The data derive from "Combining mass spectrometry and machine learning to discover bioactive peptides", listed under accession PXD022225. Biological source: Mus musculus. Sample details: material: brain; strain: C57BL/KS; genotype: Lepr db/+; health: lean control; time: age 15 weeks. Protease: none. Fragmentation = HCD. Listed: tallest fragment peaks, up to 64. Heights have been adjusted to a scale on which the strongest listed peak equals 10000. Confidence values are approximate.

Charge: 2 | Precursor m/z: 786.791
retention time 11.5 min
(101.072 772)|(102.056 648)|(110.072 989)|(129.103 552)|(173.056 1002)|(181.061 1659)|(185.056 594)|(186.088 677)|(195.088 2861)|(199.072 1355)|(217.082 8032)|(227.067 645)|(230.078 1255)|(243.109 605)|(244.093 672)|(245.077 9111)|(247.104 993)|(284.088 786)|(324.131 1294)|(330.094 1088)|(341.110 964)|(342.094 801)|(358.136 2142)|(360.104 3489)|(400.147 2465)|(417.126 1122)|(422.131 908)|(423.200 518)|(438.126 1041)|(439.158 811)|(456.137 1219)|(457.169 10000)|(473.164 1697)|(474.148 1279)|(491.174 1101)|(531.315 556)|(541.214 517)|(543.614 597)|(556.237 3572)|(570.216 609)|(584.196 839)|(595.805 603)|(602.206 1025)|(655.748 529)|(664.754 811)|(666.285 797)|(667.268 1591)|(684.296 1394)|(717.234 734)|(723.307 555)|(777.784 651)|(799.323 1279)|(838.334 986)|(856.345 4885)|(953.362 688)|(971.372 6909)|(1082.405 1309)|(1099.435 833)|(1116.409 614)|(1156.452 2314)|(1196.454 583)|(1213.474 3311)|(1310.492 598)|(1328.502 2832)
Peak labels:
101.072 → Q immonium
102.056 → E immonium
110.072 → H immonium
173.056 → internal-DG
186.088 → internal-GQ
195.088 → internal-GH
217.082 → a2
227.067 → b2-H2O
230.078 → internal-DGG
243.109 → internal-GGQ
244.093 → internal-QD
245.077 → b2
324.131 → internal-GHE
342.094 → b3-H2O
358.136 → internal-DGGQ
360.104 → b3
400.147 → y3
417.126 → b4
423.200 → internal-VGHE
439.158 → y4-H2O
456.137 → b5-H2O
457.169 → y4
474.148 → b5
541.214 → y10-H2O²⁺
556.237 → y5
570.216 → y11-NH3²⁺
584.196 → b6-H2O
602.206 → b6
655.748 → b13²⁺
664.754 → y13²⁺
666.285 → y6-H2O
667.268 → y6-NH3
684.296 → y6
717.234 → b7
777.784 → p-H2O²⁺
799.323 → y7
838.334 → y8-H2O
856.345 → y8
953.362 → y9-H2O
971.372 → y9
1082.405 → y10-NH3
1099.435 → y10
1116.409 → b11
1156.452 → y11
1196.454 → y12-NH3
1213.474 → y12
1310.492 → b13
1328.502 → y13
Best match: DEDGGQDGDQVGHED
Confidence in the match: almost certain, 99%
Modified residues: none; Intensity explained: 86%; Source protein: Proenkephalin-B (Pdyn, O35417); Measured neutral mass: 1571.567 Da